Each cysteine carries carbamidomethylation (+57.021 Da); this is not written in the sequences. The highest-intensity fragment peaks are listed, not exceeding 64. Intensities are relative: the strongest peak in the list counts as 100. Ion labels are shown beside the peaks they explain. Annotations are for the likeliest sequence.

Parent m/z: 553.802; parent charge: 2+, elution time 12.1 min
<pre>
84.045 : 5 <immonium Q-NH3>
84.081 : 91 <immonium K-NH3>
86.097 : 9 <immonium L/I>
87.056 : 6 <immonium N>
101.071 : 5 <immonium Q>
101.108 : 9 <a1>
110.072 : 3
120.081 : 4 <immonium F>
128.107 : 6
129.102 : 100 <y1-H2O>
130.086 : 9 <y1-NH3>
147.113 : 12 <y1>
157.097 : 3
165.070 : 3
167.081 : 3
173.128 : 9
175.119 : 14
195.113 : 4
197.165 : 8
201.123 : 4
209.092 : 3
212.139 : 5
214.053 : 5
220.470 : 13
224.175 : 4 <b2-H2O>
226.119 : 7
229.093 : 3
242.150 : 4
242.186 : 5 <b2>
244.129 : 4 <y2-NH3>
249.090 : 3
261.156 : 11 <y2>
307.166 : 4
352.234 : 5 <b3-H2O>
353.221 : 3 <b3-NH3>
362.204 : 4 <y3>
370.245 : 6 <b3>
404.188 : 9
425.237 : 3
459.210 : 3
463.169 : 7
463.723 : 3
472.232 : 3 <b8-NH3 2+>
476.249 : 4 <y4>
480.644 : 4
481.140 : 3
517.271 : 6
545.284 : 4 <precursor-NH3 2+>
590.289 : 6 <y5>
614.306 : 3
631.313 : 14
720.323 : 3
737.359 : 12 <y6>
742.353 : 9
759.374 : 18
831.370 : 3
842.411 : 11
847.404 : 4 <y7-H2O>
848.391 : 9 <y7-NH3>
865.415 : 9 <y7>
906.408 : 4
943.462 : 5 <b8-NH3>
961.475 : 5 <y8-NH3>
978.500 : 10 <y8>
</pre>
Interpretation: KLQFNNTNK
Estimated probability: 99%
PTMs: none
Elemental formula: C48H79N15O15
Matched intensity: 64%
Backbone bonds with an ion: 8 of 8
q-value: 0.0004
Source protein: Rhoptry-associated membrane antigen (PF3D7_0707300, C0H4M0)
Position in protein: 667-675
Protein's organism: Plasmodium falciparum
Precursor neutral mass: 1105.589 Da

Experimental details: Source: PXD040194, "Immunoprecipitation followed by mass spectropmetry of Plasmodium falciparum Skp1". Organism(s): Plasmodium falciparum 3D7. The protein sample was treated with trypsin for digestion. Recorded with HCD fragmentation (instrument: Q Exactive HF).